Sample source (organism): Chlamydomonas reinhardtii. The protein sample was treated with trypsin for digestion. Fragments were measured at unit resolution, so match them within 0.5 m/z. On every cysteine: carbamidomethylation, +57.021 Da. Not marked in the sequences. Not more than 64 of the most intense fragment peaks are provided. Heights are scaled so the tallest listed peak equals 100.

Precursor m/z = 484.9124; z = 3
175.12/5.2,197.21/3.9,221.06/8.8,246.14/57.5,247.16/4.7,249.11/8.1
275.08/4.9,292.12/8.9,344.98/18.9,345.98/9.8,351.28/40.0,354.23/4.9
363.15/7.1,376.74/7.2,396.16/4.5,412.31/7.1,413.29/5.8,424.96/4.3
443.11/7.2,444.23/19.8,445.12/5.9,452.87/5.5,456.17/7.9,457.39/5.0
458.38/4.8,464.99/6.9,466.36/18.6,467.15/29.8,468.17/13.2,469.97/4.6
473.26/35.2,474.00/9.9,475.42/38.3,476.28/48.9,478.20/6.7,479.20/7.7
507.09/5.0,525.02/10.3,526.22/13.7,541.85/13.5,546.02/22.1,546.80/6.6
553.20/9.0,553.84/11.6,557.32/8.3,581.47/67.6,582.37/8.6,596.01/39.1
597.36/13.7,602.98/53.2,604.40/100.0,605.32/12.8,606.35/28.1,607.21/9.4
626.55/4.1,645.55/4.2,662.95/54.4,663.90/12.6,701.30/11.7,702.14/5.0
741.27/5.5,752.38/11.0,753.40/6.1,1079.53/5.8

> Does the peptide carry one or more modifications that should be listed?
No modifications to list.

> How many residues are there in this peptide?
The peptide is 12 residues long.

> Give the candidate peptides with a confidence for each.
{"KIEFPHPNEDAR": 0.99}

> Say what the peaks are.
y1+	175.12
y2+	246.14
y6++	351.28
b3-NH3+	354.23
b6++	376.74
b8-H2O++ or y4-NH3+	473.26
y9++	541.85
b5-H2O+ or y10-H2O++	597.36
y5+ or b10++	604.40
y10++	606.35
y11++	662.95
y6+	701.30
y6+ 13C	702.14
b6+	752.38
b6+ 13C	753.40

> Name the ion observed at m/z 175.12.
The ion y1+ accounts for m/z 175.12: the last residue (R), charge 1+.

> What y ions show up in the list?
y1, y2, y6, y9, y10 and y11.